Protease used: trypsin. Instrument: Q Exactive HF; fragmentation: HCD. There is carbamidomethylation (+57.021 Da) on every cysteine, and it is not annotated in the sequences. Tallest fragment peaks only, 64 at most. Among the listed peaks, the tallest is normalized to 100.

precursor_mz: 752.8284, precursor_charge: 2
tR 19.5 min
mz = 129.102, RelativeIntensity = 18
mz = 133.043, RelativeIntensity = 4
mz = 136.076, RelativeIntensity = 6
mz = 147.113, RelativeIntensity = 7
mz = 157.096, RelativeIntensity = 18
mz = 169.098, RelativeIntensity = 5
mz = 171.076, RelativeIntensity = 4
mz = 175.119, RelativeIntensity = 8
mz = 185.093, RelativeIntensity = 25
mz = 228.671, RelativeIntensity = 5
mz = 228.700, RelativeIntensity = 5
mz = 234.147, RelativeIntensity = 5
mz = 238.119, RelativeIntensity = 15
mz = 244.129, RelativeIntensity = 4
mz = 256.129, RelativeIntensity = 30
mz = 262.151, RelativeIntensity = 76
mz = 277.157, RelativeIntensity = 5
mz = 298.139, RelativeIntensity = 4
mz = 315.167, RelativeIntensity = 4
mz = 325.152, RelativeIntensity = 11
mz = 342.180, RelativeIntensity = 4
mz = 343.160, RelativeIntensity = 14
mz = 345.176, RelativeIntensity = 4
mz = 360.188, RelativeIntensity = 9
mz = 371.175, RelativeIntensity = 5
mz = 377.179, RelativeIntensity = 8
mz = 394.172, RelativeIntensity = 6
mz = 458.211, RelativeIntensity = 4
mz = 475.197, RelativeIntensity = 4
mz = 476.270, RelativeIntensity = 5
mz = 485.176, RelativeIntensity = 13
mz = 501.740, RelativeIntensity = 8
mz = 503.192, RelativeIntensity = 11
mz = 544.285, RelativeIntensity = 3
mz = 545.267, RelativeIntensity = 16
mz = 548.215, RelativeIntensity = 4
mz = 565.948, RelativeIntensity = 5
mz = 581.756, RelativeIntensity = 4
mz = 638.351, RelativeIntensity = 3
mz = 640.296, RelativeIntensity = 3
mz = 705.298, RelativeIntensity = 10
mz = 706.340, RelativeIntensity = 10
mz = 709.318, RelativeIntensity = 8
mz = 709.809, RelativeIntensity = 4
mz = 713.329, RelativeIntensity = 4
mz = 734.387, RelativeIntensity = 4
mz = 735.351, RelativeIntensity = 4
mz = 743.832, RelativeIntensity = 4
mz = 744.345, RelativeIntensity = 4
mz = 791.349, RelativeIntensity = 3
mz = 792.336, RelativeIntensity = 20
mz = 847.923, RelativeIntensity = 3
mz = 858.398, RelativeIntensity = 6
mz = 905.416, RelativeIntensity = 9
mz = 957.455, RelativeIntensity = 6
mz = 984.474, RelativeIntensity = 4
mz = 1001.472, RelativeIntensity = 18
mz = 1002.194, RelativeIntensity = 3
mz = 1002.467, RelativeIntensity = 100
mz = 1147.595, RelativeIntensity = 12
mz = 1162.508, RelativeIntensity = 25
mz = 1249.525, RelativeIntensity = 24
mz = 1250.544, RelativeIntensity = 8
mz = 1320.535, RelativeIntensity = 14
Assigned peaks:
mz,ion
175.119,y1
262.151,y2
377.179,y3
545.267,y5
705.298,y6
792.336,y7
905.416,y8
1002.467,y9
501.740,y9++
1162.508,y10
581.756,y10++
1249.525,y11
709.318,y13++
185.093,b2
256.129,b3
343.160,b4
503.192,b5
713.329,b7
238.119,b3-H2O
325.152,b4-H2O
485.176,b5-H2O
157.096,a2
315.167,a4
475.197,a5
743.832,p-H2O++
169.098,internal PA
371.175,internal CPL
133.043,imm C(cam)
Best match: SPASCPLSCPAN[+0.9840]SR
How sure: 99%
Monoisotopic mass: 1503.6446 Da; Matched intensity: 69%; Bond coverage: 12 of 13; Protein's organism: Sus scrofa; Precursor neutral mass: 1503.642 Da